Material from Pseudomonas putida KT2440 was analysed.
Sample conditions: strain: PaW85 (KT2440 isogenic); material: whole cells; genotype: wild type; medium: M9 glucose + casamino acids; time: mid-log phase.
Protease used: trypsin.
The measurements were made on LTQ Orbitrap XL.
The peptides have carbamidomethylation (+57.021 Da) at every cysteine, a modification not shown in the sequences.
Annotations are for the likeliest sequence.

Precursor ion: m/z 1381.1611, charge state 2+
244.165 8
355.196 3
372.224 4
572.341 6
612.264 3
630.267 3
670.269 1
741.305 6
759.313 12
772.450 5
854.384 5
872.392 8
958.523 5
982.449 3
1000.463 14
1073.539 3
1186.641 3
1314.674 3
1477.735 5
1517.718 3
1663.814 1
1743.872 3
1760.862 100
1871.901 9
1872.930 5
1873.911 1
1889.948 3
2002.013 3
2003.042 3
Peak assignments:
m/z 244.165: y2
m/z 372.224: y3
m/z 572.341: y5
m/z 772.450: y7
m/z 958.523: y9
m/z 1073.539: y10
m/z 1186.641: y11
m/z 1314.674: y12
m/z 1477.735: y13
m/z 1663.814: y15
m/z 1760.862: y16
m/z 2002.013: y18
m/z 630.267: b6
m/z 759.313: b7
m/z 872.392: b8
m/z 1000.463: b9
m/z 355.196: y3-NH3
m/z 1743.872: y16-NH3
m/z 1871.901: y17-NH3
m/z 612.264: b6-H2O
m/z 741.305: b7-H2O
m/z 854.384: b8-H2O
m/z 982.449: b9-H2O
Suggested sequence: ASLDDQELQPGEYQLDADSLTVQPK at M+1 (90%)
Mods: none; Share of listed intensity explained: 93%; Backbone bonds with an ion: 14 of 24; Protein's organism: Pseudomonas putida; Residues the ladder does not order: A1-Q6, G11-E12, A17-D18, S19-L20, T21-V22, P24-K25